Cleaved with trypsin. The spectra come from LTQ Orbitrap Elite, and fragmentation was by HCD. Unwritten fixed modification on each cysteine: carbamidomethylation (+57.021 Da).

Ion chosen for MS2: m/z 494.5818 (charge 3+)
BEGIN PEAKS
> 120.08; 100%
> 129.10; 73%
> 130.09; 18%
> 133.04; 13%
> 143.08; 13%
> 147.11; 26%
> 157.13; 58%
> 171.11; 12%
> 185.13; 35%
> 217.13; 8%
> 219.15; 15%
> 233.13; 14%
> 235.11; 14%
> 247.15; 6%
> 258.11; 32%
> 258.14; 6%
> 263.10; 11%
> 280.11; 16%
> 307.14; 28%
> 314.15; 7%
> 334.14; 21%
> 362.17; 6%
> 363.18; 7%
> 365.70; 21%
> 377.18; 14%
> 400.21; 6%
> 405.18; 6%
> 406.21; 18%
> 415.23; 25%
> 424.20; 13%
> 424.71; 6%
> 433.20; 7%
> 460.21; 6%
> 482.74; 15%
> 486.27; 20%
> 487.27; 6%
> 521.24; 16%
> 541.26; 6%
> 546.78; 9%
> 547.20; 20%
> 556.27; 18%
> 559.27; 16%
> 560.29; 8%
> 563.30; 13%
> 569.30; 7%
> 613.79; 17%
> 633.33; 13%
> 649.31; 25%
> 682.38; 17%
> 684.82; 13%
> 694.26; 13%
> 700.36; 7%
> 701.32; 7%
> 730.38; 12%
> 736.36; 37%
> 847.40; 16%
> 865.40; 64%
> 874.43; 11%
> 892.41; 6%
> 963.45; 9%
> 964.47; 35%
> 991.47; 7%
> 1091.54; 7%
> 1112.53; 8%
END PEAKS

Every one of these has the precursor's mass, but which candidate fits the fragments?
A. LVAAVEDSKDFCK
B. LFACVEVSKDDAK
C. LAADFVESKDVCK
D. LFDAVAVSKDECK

Select C (LAADFVESKDVCK). The b and y ion matches total 3 for A, 2 for B, 14 for C and 5 for D.

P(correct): 0.99
Identified fragments:
- y1, 147.11
- y2, 307.14
- y3, 406.21
- y4, 521.24
- y6, 736.36
- y7, 865.40
- y7^2, 433.20
- y8, 964.47
- y8^2, 482.74
- y9^2, 556.27
- y10^2, 613.79
- y11^2, 649.31
- y12^2, 684.82
- b2, 185.13
- y1-H2O, 129.10
- y1-NH3, 130.09
- y7-H2O, 847.40
- y7-H2O^2, 424.20
- a2, 157.13
- int AA, 143.08
- int DF-CO, 235.11
- int AAD, 258.11
- int DF, 263.10
- int ADF, 334.14
- int DFV, 362.17
- int AADF, 405.18
- Imm-F, 120.08
- Imm-C(cam), 133.04